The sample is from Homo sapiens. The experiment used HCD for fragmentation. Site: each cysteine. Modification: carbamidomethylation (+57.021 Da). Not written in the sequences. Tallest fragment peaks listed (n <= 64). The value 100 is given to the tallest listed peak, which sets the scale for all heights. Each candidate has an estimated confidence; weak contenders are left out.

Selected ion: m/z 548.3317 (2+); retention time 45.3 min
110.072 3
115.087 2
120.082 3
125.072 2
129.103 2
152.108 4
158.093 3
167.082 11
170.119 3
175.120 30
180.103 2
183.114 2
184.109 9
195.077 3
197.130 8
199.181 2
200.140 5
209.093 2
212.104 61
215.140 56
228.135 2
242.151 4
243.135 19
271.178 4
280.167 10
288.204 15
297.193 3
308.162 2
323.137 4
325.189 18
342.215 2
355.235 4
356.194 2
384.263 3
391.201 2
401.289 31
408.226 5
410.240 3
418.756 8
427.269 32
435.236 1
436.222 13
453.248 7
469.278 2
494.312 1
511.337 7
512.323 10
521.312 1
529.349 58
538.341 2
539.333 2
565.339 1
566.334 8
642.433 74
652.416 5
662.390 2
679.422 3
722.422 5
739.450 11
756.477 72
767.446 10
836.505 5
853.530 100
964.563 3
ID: LEPNIQLIR
Match confidence: confident
Elemental formula: C49H86N14O14
Calculated monoisotopic mass: 1094.6448 Da
Intensity explained: 87%
Bond coverage: 7 of 8
Protein match: Zinc finger and BTB domain-containing protein 39 (ZBTB39, O15060)
Organism: Homo sapiens
Observed mass: 1094.649 Da
Order not shown by the fragments: L1-E2
Ions assigned:
158.09  y1-NH3
175.12  y1
184.11  int(PN-CO)
200.14  int(NI-CO)
212.10  int(PN)
215.14  a2
228.14  int(NI)
242.15  int(IQ)
243.14  b2
271.18  y2-NH3
288.20  y2
325.19  int(PNI)
355.24  int(IQL)
356.19  int(NIQ)
384.26  y3-NH3
401.29  y3
418.76  y7-NH3++
427.27  y7++
436.22  b4-H2O
453.25  int(PNIQ)
469.28  int(NIQL)
511.34  y4-H2O
512.32  y4-NH3
529.35  y4
539.33  p-H2O++
566.33  int(PNIQL)
642.43  y5
679.42  int(PNIQLI)
739.45  y6-NH3
756.48  y6
836.51  y7-NH3
853.53  y7
964.56  y8-H2O